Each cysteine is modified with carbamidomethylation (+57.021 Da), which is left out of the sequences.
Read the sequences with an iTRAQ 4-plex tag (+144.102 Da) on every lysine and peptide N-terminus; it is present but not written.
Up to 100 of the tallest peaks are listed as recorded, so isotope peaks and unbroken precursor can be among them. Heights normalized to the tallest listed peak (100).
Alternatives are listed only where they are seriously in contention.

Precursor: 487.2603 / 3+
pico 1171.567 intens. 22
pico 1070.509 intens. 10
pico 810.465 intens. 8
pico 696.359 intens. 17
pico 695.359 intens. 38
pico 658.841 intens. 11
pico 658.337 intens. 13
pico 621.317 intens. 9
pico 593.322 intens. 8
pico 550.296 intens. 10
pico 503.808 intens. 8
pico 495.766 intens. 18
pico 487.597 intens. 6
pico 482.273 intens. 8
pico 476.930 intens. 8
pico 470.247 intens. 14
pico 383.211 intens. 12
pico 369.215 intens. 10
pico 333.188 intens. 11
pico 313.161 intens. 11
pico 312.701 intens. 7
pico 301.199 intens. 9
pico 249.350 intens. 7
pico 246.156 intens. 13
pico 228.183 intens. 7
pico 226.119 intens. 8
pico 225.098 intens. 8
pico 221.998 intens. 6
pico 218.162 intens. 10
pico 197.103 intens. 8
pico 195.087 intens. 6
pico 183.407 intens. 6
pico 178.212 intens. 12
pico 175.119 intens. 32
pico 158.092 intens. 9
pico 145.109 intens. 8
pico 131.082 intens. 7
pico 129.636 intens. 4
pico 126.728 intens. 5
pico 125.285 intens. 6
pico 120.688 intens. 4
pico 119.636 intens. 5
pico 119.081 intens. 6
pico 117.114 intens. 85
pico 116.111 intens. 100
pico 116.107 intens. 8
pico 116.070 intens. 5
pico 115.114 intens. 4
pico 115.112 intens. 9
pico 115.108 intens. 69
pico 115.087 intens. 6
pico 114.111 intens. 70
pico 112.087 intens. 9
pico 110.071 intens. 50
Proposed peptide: TCSKPQHSAR
ID confidence: 0.99
Chemical formula: C54[13C]6H102N20[15N]2O18S | Mass error: -1.0 ppm | Share of listed intensity explained: 71% | Cleavages seen: 5 of 9 | Organism: Mus musculus | Residues whose order the peaks leave open: C2-K4, P5-Q6, S8-A9
What each peak is: Imm-H 110.071; Imm-R-17 112.087; reporter 114.111; reporter 115.108; reporter 115.112; reporter 115.114; reporter 116.107; reporter 116.111; reporter 117.114; tag ion 145.109; y1-17 158.092; y1 175.119; internal-HS-28 197.103; a1 218.162; internal-HS 225.098; internal-PQ 226.119; b1 246.156; y3 333.188; b4^2 383.211; y4 470.247; b6^2 495.766; y6 695.359; y6+i 696.359

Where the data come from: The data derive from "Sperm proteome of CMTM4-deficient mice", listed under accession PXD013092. The sample was obtained from Mus musculus. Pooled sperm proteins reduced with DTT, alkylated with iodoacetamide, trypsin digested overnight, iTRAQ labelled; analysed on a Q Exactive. Sample details: material: sperm; itraq mix: Cmtm4 knockout and wild type. Proteins were subjected to digestion with trypsin. Mass spectrometer: Q Exactive.